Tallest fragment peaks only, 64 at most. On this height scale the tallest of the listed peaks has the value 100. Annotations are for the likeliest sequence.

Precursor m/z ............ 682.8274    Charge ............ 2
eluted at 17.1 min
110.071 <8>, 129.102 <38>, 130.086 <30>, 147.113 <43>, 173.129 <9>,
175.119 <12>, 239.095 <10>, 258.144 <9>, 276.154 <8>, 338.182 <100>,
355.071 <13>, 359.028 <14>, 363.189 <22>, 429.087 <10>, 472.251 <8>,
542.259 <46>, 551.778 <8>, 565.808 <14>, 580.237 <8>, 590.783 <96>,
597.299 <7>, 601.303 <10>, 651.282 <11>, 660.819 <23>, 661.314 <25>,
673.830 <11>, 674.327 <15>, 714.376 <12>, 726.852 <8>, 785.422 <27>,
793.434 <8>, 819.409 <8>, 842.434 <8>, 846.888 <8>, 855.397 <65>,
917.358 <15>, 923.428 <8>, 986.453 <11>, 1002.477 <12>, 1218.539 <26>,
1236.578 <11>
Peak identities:
y1: 147.11
y1-H2O: 129.10
y1-NH3: 130.09
b7: 785.42
b11: 1218.54
y3: 363.19
precursor-NH3^2+: 674.33
b9: 1002.48
b6: 714.38
precursor-H2O^2+: 673.83
y6: 651.28
b5: 601.30
y2-H2O: 258.14
a2: 173.13
y5: 580.24
b8: 842.43
b4: 472.25
y2: 276.15
Candidate: TVRDELAGC(cam)SEK
Probability correct: 0.50
Runners-up: TVRDEIAGC(cam)SEK [0.50]
The I/L forms fit the peaks equally well.
Precursor neutral mass: 1363.640 Da

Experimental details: The protease here was trypsin. The instrument was Q Exactive HF.